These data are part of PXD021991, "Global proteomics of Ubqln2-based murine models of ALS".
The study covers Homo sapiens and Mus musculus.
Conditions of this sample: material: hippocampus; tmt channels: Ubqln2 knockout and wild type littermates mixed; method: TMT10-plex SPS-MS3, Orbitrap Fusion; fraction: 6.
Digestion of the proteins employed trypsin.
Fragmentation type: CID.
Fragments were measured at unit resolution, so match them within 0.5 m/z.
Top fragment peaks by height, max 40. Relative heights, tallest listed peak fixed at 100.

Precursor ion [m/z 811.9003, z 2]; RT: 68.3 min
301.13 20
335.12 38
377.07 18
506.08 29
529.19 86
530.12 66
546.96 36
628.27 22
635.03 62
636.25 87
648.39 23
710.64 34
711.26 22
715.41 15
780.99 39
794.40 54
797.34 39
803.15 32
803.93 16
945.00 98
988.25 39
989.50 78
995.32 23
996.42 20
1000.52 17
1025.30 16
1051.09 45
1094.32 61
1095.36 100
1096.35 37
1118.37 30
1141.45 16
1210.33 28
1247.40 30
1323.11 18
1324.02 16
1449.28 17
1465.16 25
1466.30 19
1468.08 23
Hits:
* [TMT6plex]-ALDVSASDEEMAR - near certain
PTMs: a TMT 6/10/11-plex tag on the N-terminus
Precursor error: +2.5 ppm
Bonds covered: 7 of 12
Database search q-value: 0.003
From protein: Acylamino-acid-releasing enzyme (Apeh, Q8R146)
Organism: Mus musculus
Order not shown by the fragments: L2-D3, A6-D8, M11-R13
Interpreted peaks:
301.13 20 b1
335.12 38 unassigned
377.07 18 y3
506.08 29 y4
529.19 86 b3
530.12 66 unassigned
546.96 36 unassigned
628.27 22 b4
635.03 62 y5
636.25 87 unassigned
648.39 23 unassigned
710.64 34 unassigned
711.26 22 unassigned
715.41 15 b5
780.99 39 unassigned
794.40 54 unassigned
797.34 39 unassigned
803.15 32 p-H2O²⁺
803.93 16 unassigned
945.00 98 unassigned
988.25 39 b8
989.50 78 unassigned
995.32 23 y9
996.42 20 unassigned
1000.52 17 unassigned
1025.30 16 unassigned
1051.09 45 unassigned
1094.32 61 y10
1095.36 100 unassigned
1096.35 37 unassigned
1118.37 30 unassigned
1141.45 16 unassigned
1210.33 28 unassigned
1247.40 30 unassigned
1323.11 18 unassigned
1324.02 16 unassigned
1449.28 17 unassigned
1465.16 25 unassigned
1466.30 19 unassigned
1468.08 23 unassigned